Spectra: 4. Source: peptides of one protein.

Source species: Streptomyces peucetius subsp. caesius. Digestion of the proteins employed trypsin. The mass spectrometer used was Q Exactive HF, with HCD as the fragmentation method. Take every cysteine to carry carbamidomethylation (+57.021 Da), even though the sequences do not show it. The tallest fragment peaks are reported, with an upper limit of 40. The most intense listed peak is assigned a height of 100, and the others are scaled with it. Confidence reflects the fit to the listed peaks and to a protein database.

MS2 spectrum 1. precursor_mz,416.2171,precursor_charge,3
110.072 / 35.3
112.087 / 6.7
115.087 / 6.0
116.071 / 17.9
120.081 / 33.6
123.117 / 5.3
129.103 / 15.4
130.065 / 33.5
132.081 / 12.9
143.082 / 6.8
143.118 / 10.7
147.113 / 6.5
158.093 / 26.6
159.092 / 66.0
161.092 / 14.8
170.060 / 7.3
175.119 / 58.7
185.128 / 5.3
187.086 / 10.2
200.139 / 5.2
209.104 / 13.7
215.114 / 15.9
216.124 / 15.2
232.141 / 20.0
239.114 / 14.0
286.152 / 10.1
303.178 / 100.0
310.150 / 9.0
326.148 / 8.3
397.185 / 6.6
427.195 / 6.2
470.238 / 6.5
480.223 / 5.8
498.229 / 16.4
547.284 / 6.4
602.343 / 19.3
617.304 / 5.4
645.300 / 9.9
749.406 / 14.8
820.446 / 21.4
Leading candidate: TSTHAFWLAGR, secure
Peak annotations: 110.072 (Imm-H); 112.087 (Imm-R-NH3); 120.081 (Imm-F); 158.093 (y1-NH3); 159.092 (Imm-W); 161.092 (a2); 175.119 (y1); 185.128 (int. LA); 209.104 (int. HA); 215.114 (y2-NH3); 232.141 (y2); 239.114 (int. TH); 286.152 (y3-NH3); 303.178 (y3); 310.150 (int. THA); 326.148 (int. STH); 397.185 (int. STHA); 427.195 (b4); 470.238 (a5); 480.223 (b5-H2O); 498.229 (b5); 602.343 (y5); 617.304 (a6); 645.300 (b6); 749.406 (y6); 820.446 (y7)

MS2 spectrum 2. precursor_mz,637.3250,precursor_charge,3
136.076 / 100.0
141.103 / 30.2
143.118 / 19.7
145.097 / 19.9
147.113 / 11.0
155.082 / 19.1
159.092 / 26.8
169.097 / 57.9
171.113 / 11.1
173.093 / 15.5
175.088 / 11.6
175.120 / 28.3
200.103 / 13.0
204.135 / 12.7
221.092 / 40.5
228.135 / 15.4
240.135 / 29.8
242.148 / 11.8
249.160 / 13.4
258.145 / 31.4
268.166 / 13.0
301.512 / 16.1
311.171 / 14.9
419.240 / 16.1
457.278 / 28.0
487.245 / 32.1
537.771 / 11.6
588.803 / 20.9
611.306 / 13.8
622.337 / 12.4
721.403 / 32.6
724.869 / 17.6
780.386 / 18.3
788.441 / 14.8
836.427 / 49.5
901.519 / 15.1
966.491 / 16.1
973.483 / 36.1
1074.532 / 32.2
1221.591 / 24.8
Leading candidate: YGLQAGVFTHDVQTAFR, secure
Peak annotations: 136.076 (Imm-Y); 143.118 (int. GL-CO); 145.097 (int. TA-CO); 155.082 (int. TA-H2O); 171.113 (int. GL); 173.093 (int. TA); 175.120 (y1); 200.103 (int. QA); 221.092 (b2); 228.135 (int. VQ); 242.148 (int. LQ); 487.245 (y8++); 537.771 (b10++); 611.306 (y10++); 622.337 (y5); 721.403 (y6); 724.869 (y13++); 780.386 (y14-NH3++); 836.427 (b8); 973.483 (y8); 1074.532 (b10); 1221.591 (y10)

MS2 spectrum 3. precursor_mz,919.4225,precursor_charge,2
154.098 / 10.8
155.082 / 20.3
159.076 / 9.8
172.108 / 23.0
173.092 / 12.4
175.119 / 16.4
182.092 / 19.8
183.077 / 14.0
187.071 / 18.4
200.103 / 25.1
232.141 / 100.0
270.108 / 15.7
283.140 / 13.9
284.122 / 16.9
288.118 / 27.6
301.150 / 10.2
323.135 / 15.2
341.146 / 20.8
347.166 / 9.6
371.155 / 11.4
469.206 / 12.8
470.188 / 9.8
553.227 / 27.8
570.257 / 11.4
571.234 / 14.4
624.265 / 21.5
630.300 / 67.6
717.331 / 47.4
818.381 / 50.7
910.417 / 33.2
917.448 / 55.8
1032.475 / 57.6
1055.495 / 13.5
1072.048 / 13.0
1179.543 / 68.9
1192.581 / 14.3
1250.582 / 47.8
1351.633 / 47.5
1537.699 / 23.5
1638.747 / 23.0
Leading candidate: QATGETAFDVTSPWDGR, secure
Peak annotations: 155.082 (int. AT-H2O); 159.076 (int. TG); 172.108 (a2); 173.092 (int. AT); 175.119 (y1); 182.092 (b2-H2O); 183.077 (b2-NH3); 187.071 (int. GE); 200.103 (b2); 232.141 (y2); 270.108 (int. TGE-H2O); 283.140 (b3-H2O); 284.122 (b3-NH3); 288.118 (int. TGE); 301.150 (b3); 341.146 (b4-NH3); 347.166 (y3); 469.206 (b5-H2O); 470.188 (b5-NH3); 570.257 (b6-H2O); 571.234 (b6-NH3); 630.300 (y5); 717.331 (y6); 818.381 (y7); 910.417 (parent-H2O++); 917.448 (y8); 1032.475 (y9); 1179.543 (y10); 1250.582 (y11); 1351.633 (y12); 1537.699 (y14); 1638.747 (y15)

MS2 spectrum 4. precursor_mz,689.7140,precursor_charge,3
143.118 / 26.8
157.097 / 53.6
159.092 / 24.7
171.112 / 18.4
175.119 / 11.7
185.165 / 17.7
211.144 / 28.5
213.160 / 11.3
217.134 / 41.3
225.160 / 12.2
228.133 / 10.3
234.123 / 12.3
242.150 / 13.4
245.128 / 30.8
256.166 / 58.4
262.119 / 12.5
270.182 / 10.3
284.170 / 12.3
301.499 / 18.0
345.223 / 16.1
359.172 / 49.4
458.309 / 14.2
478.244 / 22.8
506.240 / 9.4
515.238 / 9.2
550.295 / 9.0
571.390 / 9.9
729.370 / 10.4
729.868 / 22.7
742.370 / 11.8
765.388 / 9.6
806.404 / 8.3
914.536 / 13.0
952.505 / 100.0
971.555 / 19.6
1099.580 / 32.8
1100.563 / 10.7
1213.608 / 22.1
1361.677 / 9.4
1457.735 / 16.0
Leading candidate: GVVLGIAPFNFPLNLCAHK, secure
Peak annotations: 157.097 (b2); 242.150 (int. GIA); 256.166 (b3); 270.182 (int. VLG); 284.170 (y2); 359.172 (int. PFN); 506.240 (int. PFNF); 515.238 (y4); 550.295 (y9++); 729.370 (y12++); 742.370 (y6); 952.505 (y8); 1099.580 (y9); 1213.608 (y10); 1457.735 (y12)

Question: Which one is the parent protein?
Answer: Aldehyde dehydrogenase family protein (OGH68_26820, A0ABY6ICI6).

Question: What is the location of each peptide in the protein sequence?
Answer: TSTHAFWLAGR (2-12), QATGETAFDVTSPWDGR (13-29), GVVLGIAPFNFPLNLCAHK (145-163), YGLQAGVFTHDVQTAFR (407-423).

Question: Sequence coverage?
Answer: 64 of 481 residues; coverage 13%.